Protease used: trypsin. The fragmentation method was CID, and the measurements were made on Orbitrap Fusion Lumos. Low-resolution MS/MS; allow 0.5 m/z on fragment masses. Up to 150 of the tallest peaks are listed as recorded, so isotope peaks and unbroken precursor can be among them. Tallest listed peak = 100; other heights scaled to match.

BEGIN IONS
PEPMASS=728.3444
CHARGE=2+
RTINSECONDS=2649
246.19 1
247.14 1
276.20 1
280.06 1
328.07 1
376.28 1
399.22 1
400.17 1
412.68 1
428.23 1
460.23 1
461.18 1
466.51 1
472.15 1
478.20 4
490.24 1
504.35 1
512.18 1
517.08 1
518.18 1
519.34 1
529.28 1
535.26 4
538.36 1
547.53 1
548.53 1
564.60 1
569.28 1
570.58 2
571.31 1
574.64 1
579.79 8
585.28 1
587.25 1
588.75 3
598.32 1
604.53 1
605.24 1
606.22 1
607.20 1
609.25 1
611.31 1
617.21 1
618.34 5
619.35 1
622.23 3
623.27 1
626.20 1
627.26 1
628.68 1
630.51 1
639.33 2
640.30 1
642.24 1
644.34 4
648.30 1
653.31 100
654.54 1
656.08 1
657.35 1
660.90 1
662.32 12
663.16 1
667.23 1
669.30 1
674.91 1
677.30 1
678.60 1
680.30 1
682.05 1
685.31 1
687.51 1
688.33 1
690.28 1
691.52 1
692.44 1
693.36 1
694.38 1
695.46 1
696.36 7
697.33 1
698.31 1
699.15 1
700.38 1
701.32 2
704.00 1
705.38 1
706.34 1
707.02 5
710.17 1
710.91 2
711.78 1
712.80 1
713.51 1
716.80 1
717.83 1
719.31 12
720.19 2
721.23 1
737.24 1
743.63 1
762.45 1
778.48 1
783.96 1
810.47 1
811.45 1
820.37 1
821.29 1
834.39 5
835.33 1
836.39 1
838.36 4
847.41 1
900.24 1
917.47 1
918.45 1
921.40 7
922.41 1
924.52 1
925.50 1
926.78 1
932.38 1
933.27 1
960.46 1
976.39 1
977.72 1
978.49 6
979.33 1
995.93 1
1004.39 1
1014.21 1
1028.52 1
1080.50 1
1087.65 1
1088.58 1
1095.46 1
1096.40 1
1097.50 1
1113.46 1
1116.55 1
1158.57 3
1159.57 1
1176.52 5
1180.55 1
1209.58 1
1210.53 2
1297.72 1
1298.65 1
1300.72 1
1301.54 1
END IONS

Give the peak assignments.
  478.20 y4
  535.26 y5
  618.34 b4
  619.35 b4 isotope
  622.23 y6
  623.27 y6 isotope
  834.39 b6
  835.33 b6 isotope
  838.36 y8
  921.40 b7
  922.41 b7 isotope
  978.49 b8
  979.33 b8 isotope
  1158.57 b10-H2O
  1159.57 b10-H2O isotope
  1176.52 b10

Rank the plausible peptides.
[+229.1629]-SDSVTDSGPTFN
Confidence: near certain, 99%

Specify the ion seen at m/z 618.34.
Assignment for m/z 618.34: b4, i.e. the first 4 residues (SDSV), charge 1+.